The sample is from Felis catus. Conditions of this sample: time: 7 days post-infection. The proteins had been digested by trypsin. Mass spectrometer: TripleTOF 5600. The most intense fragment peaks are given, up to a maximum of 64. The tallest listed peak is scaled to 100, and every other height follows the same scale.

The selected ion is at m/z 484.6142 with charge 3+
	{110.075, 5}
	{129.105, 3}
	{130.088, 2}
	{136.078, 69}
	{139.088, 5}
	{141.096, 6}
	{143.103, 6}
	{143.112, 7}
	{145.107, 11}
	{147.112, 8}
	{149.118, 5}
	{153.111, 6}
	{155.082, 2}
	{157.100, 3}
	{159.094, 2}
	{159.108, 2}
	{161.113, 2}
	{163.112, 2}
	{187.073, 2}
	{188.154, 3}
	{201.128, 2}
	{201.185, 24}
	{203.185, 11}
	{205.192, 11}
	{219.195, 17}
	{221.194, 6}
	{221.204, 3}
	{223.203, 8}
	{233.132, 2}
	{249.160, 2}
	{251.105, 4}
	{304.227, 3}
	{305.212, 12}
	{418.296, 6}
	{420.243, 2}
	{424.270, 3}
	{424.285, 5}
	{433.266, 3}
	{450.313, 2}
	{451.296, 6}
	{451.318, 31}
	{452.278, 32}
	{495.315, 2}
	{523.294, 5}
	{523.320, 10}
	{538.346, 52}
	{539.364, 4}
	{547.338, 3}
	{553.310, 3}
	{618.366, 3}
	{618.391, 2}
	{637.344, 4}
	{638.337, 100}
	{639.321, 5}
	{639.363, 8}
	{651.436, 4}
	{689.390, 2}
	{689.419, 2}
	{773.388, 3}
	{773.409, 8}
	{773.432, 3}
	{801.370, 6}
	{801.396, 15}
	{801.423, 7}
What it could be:
1. [+304.2054]-FADYISK[+304.2054] [very strong]
Modifications: an iTRAQ 8-plex tag on the N-terminus and an iTRAQ 8-plex tag on K7; Calculated monoisotopic mass: 1450.8281 Da; Matched intensity: 57%; Bonds covered: 6 of 6; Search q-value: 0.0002; From protein: PRA1 family protein (ARL6IP5, A0ABI7W5B2); Protein positions: 179-185; Precursor neutral mass: 1450.821 Da
Identified fragments:
y1: 451.318
y2: 538.346
y3: 651.436
b1: 452.278
b2: 523.320
b3: 638.337
b4: 801.396
a1: 424.285
a2: 495.315
a4: 773.409
imm(Y): 136.078
tag ion: 305.212